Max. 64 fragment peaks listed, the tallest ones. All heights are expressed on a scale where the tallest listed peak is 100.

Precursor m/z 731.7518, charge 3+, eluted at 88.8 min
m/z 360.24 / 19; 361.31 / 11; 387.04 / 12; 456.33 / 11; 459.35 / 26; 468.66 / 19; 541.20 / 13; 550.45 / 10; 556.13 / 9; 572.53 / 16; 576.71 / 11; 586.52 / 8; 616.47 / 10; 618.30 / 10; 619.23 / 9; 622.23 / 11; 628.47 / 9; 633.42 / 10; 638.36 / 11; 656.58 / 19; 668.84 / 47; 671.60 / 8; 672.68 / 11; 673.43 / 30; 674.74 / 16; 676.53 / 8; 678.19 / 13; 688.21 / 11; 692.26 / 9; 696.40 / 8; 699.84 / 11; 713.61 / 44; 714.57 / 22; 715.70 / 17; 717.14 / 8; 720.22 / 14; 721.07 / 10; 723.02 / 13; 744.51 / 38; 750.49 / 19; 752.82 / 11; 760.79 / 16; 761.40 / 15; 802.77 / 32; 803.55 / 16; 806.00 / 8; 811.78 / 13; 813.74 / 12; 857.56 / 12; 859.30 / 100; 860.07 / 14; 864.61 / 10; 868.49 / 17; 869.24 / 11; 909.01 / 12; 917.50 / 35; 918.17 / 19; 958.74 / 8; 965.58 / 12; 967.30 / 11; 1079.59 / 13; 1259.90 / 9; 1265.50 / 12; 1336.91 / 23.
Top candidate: PLIIIAEDVDGEALATLVVNK (0.99)
Mods: none
Theoretical neutral mass: 2192.2304 Da
Precursor error: +1.4 ppm
Share of listed intensity explained: 45%
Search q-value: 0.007
Labelled peaks: b17-18^2 859.30; b13^2 668.84; y14-18^2 713.61; y7 744.51; b18^2 917.50; b16-18^2 802.77; y6 673.43; y4 459.35; y3 360.24; b7 750.49; y5 572.53; b16^2 811.78; b10 1079.59; y8 857.56; b19^2 967.30; b5 550.45; b12^2 633.42

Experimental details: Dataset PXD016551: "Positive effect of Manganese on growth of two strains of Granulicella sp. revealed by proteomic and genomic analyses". The sample comes from Granulicella sp. The sample: strain: 5B5; genome: CP046444; material: cells (cytosolic protein extract); time: day 4 of growth; medium: PSYL5 medium. The enzyme used for digestion was trypsin. The mass spectrometer used was LTQ Orbitrap Velos, with CID as the fragmentation method. Fragment tolerance: 0.5 m/z.